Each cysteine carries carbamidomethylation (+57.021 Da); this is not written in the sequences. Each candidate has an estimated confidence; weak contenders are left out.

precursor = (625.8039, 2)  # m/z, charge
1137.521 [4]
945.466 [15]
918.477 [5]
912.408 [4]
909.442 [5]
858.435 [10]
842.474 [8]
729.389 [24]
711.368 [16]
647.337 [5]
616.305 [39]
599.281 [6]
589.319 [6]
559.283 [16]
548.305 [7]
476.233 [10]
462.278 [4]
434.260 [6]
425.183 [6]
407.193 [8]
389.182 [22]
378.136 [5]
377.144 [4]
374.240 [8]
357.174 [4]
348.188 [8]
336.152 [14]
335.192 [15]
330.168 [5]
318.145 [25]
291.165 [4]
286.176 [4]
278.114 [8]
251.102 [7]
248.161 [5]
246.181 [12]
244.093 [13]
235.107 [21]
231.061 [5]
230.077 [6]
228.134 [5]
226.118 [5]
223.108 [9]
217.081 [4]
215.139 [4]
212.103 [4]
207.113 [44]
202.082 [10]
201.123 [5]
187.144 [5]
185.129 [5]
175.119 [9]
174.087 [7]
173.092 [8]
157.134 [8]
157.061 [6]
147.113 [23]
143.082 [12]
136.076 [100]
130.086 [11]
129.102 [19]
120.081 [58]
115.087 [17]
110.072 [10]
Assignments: 147.113: y1; 248.161: y2; 335.192: y3; 434.260: y4; 548.305: y5; 711.368: y6; 858.435: y7; 945.466: y8; 143.082: b2; 129.102: y1-H2O; 130.086: y1-NH3; 115.087: a2; 425.183: internal FYN; 120.081: imm. F; 136.076: imm. Y
Peptide: AAYSFYNVSTK, 99%
Molecular formula: C58H83N13O18 | Calculated monoisotopic mass: 1249.5979 Da | Mass error: -3.7 ppm | Intensity explained: 40% | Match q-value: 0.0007 | Organism: Spodoptera frugiperda | Observed mass: 1249.593 Da | Residues whose order the peaks leave open: none

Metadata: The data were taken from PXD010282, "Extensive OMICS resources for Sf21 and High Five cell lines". The study's record names Spodoptera frugiperda and Trichoplusia ni. Recorded for this sample: strain: Sf21; material: cells; extract: tryptic peptides, high pH reversed-phase prefractionated; method: MaxQuant Andromeda peak list, HCD FTMS. The enzyme used for digestion was trypsin. These are deconvoluted peaks, so an ion of higher charge, the precursor included, can appear at its 1+ m/z.